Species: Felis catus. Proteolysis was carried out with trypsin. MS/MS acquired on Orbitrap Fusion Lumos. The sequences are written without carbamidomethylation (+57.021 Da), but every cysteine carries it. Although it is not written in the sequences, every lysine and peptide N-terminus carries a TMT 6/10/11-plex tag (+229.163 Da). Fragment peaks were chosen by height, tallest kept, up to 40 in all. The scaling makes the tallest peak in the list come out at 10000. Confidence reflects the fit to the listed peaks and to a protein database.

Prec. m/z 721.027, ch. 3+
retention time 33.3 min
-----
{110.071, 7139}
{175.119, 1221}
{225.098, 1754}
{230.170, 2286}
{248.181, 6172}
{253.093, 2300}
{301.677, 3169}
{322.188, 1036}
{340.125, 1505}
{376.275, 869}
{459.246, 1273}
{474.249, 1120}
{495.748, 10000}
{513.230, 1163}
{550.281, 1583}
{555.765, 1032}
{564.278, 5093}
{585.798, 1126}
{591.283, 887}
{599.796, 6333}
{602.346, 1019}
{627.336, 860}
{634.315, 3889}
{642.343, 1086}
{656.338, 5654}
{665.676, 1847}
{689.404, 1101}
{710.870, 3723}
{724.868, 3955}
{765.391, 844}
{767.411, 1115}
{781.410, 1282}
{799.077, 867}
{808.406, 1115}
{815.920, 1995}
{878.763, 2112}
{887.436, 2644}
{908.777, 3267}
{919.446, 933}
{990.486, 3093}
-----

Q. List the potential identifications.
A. RTDLCDHALHISHDEL
Match confidence: 99%

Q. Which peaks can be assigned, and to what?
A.
513.230	y4
602.346	b3
301.677	b3 2+
990.486	b6
495.748	b6 2+
564.278	b7 2+
599.796	b8 2+
656.338	b9 2+
724.868	b10 2+
781.410	b11 2+
555.765	b7-NH3 2+
591.283	b8-NH3 2+
815.920	b12-H2O 2+
225.098	int. SH
253.093	int. DH
322.188	int. HAL
340.125	int. SHD
459.246	int. HALH
110.071	H immonium
230.170	tag ion

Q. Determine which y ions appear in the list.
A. y4.

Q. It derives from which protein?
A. Saposin B-type domain-containing protein (S100A3, A0ABI7ZYV1), residues 99 to 114.